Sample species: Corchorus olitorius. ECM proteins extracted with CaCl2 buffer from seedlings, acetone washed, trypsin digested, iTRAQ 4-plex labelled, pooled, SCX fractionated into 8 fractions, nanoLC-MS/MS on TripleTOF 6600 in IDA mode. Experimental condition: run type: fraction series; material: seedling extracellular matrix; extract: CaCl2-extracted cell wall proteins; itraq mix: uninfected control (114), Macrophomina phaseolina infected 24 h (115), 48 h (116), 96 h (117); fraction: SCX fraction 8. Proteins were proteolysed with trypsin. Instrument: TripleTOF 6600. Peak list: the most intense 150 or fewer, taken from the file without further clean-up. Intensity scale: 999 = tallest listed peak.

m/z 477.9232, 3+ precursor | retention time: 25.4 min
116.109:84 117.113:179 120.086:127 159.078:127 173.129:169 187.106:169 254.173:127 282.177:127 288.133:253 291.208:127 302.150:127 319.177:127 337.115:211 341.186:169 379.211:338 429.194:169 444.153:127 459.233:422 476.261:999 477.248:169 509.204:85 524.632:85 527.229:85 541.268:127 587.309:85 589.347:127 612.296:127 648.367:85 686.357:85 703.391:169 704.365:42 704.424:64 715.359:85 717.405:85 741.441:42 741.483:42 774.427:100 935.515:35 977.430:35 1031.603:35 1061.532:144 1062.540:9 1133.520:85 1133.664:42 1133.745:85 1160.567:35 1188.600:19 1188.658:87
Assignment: VSLASEAANLPGFR
Match confidence: near certain, 99%
Calculated mass: 1430.7518 Da
Precursor mass error: -2.8 ppm
Matched intensity: 47%
Cleavages seen: 8 of 13
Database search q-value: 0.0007
Protein match: Peroxidase (COLO4_33851, A0A1R3GQM1)
Location: 154-167
Organism: Corchorus olitorius
Measured neutral mass: 1430.748 Da
Stretches of unproven order: V1-S2, L3-A4, S5-E6, G12-R14
Fragment ions: y3+ at 379.211, y4+ at 476.261, y5+ at 589.347, y6+ at 703.391, y7+ at 774.427, y10+ at 1061.532, b2+ at 187.106, b6+ at 587.309, y4-NH3+ at 459.233, y6-NH3+ at 686.357, b3-H2O+ at 282.177, internal-AS at 159.078, internal-PGF at 302.150, y10+ iso1 at 1062.540